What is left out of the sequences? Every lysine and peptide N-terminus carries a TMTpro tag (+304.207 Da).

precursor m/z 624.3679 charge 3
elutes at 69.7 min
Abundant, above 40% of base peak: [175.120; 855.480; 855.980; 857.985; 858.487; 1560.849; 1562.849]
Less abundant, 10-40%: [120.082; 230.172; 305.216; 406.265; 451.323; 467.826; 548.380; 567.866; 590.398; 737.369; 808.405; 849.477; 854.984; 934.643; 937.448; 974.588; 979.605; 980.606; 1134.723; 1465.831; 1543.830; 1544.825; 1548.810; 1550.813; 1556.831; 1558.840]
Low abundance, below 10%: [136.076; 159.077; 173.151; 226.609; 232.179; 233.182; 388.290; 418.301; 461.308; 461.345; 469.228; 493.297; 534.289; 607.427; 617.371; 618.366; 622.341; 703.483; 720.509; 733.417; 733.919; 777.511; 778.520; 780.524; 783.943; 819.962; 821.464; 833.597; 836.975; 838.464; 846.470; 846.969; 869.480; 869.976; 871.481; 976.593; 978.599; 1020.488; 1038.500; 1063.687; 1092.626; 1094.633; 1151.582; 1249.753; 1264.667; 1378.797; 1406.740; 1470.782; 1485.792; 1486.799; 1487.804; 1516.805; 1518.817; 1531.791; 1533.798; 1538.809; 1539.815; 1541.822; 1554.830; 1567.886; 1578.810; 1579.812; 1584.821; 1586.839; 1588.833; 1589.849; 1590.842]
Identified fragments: 175.120 = y1 +R, 607.427 = y2 +K, 720.509 = y3 +L, 833.597 = y4 +L, 934.643 = y5 +T, 467.826 = y5^2, 1063.687 = y6 +E, 1134.723 = y7 +A, 567.866 = y7^2, 1249.753 = y8 +D, 1378.797 = y9 +E, 1465.831 = y10 +S, 733.417 = y10^2, 406.265 = b1 +T, 493.297 = b2 +S, 622.341 = b3 +E, 737.369 = b4 +D, 808.405 = b5 +A, 937.448 = b6 +E, 1038.500 = b7 +T, 1151.582 = b8 +L, 1264.667 = b9 +L, 590.398 = y2-NH3, 703.483 = y3-NH3, 1020.488 = b7-H2O, 618.366 = prec-H2O^3, 305.216 = tag ion, 733.919 = y10^2 isotope
Possible sequences:
1. TSEDAETLLKR [0.99]
PTMs: only the fixed ones | Chemical formula: C68[13C]14H141N17[15N]4O27 | Cleavages seen: 10 of 10 | From protein: Protein FAM184B (Fam184b, Q0KK56) | Location: 94-104 | Organism: Mus musculus | Measured neutral mass: 1870.082 Da | Residues whose order the peaks leave open: none

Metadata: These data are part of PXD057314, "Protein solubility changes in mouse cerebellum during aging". Organism: Mus musculus. Tissue fractions separated on short gels, in-gel trypsin digestion, TMT 18-plex labelling, pooling, basic pH RP offline fractionation, then nano C18 RP LC-MS/MS (90 min) on Orbitrap Exploris 480 in data-dependent HCD mode. Experimental condition: run type: fraction series; material: cerebellum; fraction: 64. Protease: trypsin. Recorded with HCD fragmentation (instrument: Orbitrap Exploris 480).